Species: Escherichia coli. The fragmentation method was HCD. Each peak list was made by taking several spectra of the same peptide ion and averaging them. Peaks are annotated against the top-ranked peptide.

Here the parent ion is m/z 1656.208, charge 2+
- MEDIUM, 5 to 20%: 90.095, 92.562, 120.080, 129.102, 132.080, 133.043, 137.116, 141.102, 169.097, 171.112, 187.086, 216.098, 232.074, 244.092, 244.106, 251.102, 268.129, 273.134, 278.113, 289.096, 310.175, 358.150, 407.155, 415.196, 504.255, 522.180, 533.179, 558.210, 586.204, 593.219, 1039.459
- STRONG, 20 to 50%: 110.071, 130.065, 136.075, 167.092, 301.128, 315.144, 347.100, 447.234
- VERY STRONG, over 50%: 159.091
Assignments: 310.175 y2 +YK | 447.234 y3 +H | 1039.459 y9 | 315.144 b3 +AGW | 129.102 y1-H2O | 347.100 internal C[Carbamidomethyl]AD | 407.155 internal YNE | 522.180 internal DYNE | 533.179 internal WC[Carbamidomethyl]AD | 110.071 imm H | 120.080 imm F | 133.043 imm C(cam) | 136.075 imm Y | 159.091 imm W
Peptide: AGWC[Carbamidomethyl]ADYNEPTSFLNTMLSNSSMN[Deamidated]TAHYK
Confidence: 0.35
Alternative assignments: AGWC[Carbamidomethyl]ADYN[Deamidated]EPTSFLNTMLSNSSMNTAHYK (confidence 0.10); AGWC[Carbamidomethyl]ADYNEPTSFLN[Deamidated]TMLSNSSMNTAHYK (confidence 0.05); none of these (confidence 0.50)